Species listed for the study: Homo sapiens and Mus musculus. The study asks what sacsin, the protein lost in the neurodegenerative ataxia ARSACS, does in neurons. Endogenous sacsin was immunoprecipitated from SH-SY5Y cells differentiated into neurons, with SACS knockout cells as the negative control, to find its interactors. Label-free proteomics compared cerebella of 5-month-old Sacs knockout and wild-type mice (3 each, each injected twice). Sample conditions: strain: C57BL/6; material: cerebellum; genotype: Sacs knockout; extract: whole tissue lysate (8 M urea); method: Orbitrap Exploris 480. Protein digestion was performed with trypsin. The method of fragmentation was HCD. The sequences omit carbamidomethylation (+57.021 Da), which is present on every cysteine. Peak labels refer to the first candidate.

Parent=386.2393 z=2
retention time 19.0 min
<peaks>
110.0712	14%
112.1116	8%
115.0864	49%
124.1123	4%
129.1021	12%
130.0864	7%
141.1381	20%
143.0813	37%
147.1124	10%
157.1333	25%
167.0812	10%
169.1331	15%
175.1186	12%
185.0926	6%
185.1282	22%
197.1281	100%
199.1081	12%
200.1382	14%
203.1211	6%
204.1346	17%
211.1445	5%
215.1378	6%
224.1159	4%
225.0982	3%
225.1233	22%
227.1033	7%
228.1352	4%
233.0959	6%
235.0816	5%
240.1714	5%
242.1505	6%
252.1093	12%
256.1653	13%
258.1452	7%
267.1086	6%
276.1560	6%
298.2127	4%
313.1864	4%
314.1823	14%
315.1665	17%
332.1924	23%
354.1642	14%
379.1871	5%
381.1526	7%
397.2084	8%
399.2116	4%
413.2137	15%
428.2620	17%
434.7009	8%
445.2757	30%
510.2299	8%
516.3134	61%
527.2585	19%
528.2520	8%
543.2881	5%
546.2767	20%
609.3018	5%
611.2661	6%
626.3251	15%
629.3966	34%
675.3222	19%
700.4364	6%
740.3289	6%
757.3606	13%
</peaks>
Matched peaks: 147.11 y_1 +K | 204.13 y_2 +G | 332.19 y_3 +Q | 445.28 y_4 +I | 516.31 y_5 +A | 629.40 y_6 +L | 700.44 y_7 +A | 143.08 b_2 +AA | 256.17 b_3 +L | 129.10 y_1-H2O | 130.09 y_1-NH3 | 314.18 y_3-H2O | 315.17 y_3-NH3 | 115.09 a_2 | 298.21 internal LAI | 313.19 internal AIQ
Sequence: AALAIQGK
Assignment confidence: firm, 99%
Alternative assignments: none in contention
Modifications: none
Theoretical neutral mass: 770.4650 Da
Mass error: -1.3 ppm
Intensity explained: 37%
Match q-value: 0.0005
Measured neutral mass: 770.464 Da